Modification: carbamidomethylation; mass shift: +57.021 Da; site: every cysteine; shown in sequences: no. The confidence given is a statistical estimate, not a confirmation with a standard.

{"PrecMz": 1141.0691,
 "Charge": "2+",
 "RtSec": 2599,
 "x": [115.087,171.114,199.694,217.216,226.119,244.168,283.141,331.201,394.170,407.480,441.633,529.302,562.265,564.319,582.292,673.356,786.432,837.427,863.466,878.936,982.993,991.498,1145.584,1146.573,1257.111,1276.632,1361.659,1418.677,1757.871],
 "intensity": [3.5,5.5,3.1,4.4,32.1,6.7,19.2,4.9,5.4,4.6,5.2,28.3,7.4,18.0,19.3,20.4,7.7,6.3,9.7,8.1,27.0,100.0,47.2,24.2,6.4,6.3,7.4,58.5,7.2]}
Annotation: 244.168 is y2; 331.201 is y3; 529.302 is y5; 673.356 is y7; 1145.584 is y11; 1361.659 is y13; 1418.677 is y14; 878.936 is y18 2+; 991.498 is y20 2+; 171.114 is b2; 582.292 is b6; 863.466 is b9; 982.993 is y20-NH3 2+; 226.119 is int(PQ); 283.141 is int(PQG); 564.319 is int(PQGPAL)
Proposed peptide: AVEPQGPALGSEPMMLGSPTSPK, 0.99
Molecular formula: C98H161N25O33S2 | Matched intensity: 82% | Backbone bonds with an ion: 11 of 22 | Protein: Nucleoporin NUP35 (NUP35, Q8NFH5) | Position in protein: 5-27 | Neutral mass: 2280.124 Da

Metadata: In terms of species, the sample is from Homo sapiens. The peptide ions were fragmented by HCD.